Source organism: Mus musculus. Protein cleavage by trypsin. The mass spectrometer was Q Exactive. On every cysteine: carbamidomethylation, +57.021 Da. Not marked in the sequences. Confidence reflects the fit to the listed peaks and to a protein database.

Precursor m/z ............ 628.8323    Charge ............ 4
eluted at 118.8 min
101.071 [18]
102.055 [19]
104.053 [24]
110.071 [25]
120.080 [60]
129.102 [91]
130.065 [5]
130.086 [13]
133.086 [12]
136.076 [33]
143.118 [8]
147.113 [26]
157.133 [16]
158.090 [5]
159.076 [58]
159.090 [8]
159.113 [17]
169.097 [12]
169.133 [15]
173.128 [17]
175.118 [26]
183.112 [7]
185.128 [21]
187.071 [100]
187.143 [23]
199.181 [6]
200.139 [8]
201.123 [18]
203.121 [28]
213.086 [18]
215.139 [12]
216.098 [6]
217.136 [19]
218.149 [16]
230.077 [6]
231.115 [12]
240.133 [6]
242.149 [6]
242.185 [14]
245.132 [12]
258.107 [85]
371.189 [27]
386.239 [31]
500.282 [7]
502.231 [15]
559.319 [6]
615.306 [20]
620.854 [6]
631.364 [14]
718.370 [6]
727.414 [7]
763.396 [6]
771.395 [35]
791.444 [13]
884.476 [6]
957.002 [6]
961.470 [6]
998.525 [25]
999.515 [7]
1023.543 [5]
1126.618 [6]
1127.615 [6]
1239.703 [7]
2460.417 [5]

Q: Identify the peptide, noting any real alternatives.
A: DAALMVTNDGATILKNIGVDNPAAK [0.99]

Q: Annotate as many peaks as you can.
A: 104.05 -> imm. M; 129.10 -> y1-H2O; 130.09 -> y1-NH3; 147.11 -> y1; 157.13 -> int AL-CO; 159.08 -> a2; 169.10 -> int PA; 185.13 -> int AL; 187.07 -> b2; 187.14 -> int TI-CO; 200.14 -> y2-H2O; 201.12 -> y2-NH3; 203.12 -> int MV-CO; 215.14 -> int TI; 216.10 -> int TN; 217.14 -> int LM-CO; 218.15 -> y2; 230.08 -> int ND; 231.12 -> int MV; 240.13 -> int PAA; 242.19 -> int LK; 245.13 -> int LM; 258.11 -> b3; 371.19 -> b4; 386.24 -> y4; 500.28 -> y5; 502.23 -> b5; 615.31 -> y6; 727.41 -> y14++; 771.40 -> y8; 791.44 -> y16++; 884.48 -> y9; 998.53 -> y10; 1126.62 -> y11; 1127.62 -> y11 13C; 1239.70 -> y12

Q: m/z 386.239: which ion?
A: The ion at m/z 386.239 is y4, corresponding to the last 4 residues (PAAK), charge 1+.

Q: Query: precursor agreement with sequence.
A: Calculated m/z: 628.8323; error: -0.1 ppm.

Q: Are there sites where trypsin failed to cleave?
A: Cleavage was missed after K15, for a total of 1.